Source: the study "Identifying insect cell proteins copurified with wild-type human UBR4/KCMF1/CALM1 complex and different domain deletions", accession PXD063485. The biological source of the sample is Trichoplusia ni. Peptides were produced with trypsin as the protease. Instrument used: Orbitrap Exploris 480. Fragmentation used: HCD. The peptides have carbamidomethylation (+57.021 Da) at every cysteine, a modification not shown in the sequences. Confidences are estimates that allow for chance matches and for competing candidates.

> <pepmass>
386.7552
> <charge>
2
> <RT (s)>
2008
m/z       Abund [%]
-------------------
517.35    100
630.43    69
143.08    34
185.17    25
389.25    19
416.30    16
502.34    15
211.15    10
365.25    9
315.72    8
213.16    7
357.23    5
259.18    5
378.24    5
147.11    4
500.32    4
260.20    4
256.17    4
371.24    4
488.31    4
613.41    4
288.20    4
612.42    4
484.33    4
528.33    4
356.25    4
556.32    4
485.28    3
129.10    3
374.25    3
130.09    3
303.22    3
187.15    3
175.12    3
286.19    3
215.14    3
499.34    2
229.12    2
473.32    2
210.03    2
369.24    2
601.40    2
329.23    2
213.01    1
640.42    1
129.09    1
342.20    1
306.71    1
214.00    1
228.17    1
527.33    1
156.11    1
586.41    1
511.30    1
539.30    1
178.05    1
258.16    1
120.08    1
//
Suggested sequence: (+43.01)-VIKKGGK
P(correct): 65%
Alternatives: none of these [35%]
Neutral mass: 771.496 Da
Fragment matches: 129.10 y_1-H2O, 130.09 y_1-NH3, 143.08 b_1, 147.11 y_1, 228.17 a_2, 256.17 b_2, 259.18 y_5^2+, 315.72 y_6^2+, 371.24 y_4-H2O, 378.24 precursor-NH3^2+, 389.25 y_4, 500.32 y_5-NH3, 517.35 y_5, 613.41 y_6-NH3, 630.43 y_6